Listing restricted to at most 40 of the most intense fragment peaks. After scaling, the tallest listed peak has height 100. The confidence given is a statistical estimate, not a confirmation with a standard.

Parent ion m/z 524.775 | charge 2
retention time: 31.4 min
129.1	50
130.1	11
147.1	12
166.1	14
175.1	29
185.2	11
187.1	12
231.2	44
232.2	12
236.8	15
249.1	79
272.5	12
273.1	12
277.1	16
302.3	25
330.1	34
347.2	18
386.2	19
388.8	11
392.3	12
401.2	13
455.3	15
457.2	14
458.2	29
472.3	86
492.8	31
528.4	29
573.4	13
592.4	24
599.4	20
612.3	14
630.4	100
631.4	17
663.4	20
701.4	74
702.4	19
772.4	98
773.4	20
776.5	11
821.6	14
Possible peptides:
* EFAAGTPVTR (prob. 99%)
PTMs: none
Formula: C46H73N13O15
Calculated mass: 1047.5349 Da
Share of listed intensity explained: 56%
Taxon: Mycolicibacterium smegmatis
Observed mass: 1047.535 Da
Assignments:
175.1	y1
249.1	a2
277.1	b2
330.1	b3-H2O
401.2	b4-H2O
458.2	b5-H2O
472.3	y4
573.4	y5
612.3	y6-H2O
630.4	y6
631.4	y6 isotope
701.4	y7
702.4	y7 isotope
772.4	y8

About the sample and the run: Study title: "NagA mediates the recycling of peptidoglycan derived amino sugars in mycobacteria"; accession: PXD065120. The sample was prepared from Mycolicibacterium smegmatis. Experimental condition: material: whole cells; medium: Middlebrook 7H9; time: mid-exponential phase (OD600 0.8); genotype: nagA deletion mutant. Digestion enzyme: trypsin. The measurements were made on Orbitrap Fusion. Low-resolution MS/MS; allow 0.5 m/z on fragment masses.